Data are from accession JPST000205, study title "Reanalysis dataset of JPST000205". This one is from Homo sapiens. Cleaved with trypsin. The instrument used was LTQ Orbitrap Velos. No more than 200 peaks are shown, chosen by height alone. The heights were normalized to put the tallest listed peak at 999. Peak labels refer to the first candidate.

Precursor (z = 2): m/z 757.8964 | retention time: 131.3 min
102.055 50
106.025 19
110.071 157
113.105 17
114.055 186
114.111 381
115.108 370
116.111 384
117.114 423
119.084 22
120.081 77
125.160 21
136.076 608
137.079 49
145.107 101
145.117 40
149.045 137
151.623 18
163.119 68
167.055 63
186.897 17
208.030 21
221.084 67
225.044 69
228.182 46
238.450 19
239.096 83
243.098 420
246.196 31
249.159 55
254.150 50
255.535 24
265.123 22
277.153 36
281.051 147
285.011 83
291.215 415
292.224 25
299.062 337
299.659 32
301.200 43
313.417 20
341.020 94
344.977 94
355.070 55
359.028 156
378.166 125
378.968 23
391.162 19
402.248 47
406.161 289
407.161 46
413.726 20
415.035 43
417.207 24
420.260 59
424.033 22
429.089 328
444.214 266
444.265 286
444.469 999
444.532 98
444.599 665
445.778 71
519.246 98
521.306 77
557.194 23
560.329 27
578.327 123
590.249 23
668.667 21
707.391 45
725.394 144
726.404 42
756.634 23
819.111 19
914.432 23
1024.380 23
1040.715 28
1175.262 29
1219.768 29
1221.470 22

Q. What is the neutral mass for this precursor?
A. Using (m/z − 1.00728) × 2, the mass is 1513.778 Da.

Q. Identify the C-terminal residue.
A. It is lysine (K).

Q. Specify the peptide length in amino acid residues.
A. It has 12 residues.

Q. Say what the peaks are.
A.
- y1, 291.215
- y2, 420.260
- y3, 521.306
- y4, 578.327
- y5, 725.394
- b2, 243.098
- b3, 406.161
- b4, 519.246
- y2-18, 402.248
- y5-18, 707.391
- a3, 378.166
- imm E, 102.055
- imm F, 120.081
- imm Y, 136.076
- reporter, 114.111
- reporter, 115.108
- reporter, 116.111
- reporter, 117.114
- imm Y iso1, 137.079
- b3 iso1, 407.161
- y5 iso1, 726.404

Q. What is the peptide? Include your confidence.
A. {"[Acetyl]-AEYLASIFGTEK[iTRAQ4plex]": 0.99}

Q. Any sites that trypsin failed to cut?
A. It has none.

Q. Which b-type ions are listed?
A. b2, b3 and b4.